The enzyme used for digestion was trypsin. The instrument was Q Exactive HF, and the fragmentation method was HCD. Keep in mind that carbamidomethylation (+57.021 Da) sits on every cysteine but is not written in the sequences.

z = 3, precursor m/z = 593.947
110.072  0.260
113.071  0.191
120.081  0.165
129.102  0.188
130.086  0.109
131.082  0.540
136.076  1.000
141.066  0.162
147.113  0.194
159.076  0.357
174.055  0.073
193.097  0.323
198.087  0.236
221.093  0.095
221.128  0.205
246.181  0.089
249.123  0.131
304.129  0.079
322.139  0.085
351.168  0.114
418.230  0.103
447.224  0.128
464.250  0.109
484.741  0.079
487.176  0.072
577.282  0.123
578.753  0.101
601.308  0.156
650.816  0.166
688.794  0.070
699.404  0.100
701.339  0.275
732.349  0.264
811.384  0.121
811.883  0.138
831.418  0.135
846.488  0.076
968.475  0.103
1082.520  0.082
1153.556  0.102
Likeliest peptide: ASGYTFTS[Formyl]YDINWVK
Estimated confidence: 25%
Also possible: ASGYTFT[Formyl]SYDINWVK (prob. 10%); something unlisted (prob. 65%)
Neutral mass: 1778.819 Da
Assigned peaks, taking the likeliest candidate: 147.113 y1+, 246.181 y2+, 1153.556 y9+, 577.282 y9++, 650.816 y10++, 701.339 y11++, 811.384 y13++, 159.076 b2+, 129.102 y1-H2O+, 130.086 y1-NH3+, 141.066 b2-H2O+, 198.087 b3-H2O+, 131.082 a2+, 193.097 int. GY-CO, 221.093 int. GY, 221.128 int. TF-CO, 249.123 int. TF, 304.129 int. GYT-H2O, 322.139 int. GYT, 120.081 imm(F), 136.076 imm(Y), 811.883 y13++ 13C